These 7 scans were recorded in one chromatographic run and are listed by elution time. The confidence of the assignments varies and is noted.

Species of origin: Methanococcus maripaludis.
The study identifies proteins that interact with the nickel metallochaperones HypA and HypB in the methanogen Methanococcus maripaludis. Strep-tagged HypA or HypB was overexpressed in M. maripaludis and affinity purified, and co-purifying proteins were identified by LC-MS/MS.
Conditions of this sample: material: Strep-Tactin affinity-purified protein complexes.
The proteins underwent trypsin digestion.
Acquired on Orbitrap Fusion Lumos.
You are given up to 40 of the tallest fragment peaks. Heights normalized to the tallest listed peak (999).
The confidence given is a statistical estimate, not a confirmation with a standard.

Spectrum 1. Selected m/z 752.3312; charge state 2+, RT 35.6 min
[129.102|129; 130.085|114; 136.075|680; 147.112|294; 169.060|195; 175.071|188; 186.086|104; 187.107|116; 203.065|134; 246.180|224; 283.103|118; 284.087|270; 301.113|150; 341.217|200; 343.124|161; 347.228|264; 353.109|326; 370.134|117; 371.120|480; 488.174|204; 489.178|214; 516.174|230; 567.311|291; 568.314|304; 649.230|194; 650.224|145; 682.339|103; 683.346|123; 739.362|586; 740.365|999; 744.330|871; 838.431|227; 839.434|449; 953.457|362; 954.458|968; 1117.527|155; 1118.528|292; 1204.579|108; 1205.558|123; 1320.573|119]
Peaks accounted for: nothing assigned
Best match: unknown

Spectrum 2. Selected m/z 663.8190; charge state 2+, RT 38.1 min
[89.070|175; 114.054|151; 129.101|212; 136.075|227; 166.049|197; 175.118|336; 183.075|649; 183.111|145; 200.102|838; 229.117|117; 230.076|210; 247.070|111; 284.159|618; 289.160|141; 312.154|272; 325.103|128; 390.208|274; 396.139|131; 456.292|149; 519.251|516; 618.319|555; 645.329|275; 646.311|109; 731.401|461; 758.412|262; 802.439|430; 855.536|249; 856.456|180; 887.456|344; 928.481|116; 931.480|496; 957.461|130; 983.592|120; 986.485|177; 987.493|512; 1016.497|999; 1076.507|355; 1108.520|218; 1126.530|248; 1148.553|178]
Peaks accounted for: nothing assigned
Best match: unidentified

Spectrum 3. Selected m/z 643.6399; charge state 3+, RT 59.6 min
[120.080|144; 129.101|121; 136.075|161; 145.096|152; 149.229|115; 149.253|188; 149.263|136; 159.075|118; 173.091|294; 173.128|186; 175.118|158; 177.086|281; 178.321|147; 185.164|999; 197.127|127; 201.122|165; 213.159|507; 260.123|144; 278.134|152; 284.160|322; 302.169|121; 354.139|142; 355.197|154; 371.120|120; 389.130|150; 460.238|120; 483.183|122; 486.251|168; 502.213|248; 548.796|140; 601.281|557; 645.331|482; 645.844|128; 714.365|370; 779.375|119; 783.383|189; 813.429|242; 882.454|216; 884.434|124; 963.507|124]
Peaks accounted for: nothing assigned
Best match: no confident match

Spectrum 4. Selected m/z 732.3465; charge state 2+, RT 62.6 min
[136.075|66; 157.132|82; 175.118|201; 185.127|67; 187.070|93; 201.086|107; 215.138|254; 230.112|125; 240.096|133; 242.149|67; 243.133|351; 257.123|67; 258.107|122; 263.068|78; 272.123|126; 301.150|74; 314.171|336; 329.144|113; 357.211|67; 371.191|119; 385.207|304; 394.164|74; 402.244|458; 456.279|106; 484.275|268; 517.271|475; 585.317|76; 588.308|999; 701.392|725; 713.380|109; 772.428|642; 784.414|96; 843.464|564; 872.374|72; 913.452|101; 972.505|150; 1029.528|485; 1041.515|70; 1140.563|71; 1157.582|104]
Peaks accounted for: nothing assigned
Best match: unidentified

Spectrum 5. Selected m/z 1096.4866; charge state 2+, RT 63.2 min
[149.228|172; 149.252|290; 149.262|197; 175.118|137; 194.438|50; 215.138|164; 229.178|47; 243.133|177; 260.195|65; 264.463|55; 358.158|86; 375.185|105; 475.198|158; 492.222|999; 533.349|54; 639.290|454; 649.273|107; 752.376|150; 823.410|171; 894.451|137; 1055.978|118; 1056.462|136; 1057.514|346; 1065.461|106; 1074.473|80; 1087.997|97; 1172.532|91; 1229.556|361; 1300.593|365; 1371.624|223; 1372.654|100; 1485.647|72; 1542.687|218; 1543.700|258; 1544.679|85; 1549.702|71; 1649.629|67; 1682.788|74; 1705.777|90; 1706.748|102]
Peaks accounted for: nothing assigned
Best match: no confident match

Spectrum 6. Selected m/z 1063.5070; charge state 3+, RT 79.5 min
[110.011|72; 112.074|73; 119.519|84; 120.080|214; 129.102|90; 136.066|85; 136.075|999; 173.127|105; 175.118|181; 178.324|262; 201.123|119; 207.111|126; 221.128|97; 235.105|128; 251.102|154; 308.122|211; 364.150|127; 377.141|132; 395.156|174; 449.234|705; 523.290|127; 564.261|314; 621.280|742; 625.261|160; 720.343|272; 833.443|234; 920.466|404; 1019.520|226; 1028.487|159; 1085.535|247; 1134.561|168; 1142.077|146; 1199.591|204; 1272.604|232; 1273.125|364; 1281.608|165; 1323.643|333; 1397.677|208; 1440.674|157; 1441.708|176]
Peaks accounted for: nothing assigned
Best match: no peptide assigned

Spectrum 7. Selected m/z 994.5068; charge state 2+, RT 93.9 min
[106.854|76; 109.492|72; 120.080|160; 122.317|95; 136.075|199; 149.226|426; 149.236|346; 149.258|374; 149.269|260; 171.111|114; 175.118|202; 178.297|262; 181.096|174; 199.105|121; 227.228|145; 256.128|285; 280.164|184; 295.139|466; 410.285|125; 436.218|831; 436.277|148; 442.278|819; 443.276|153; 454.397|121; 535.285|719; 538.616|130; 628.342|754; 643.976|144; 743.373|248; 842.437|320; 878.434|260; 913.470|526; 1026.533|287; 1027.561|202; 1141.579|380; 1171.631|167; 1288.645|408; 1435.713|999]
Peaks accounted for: nothing assigned
Best match: not identified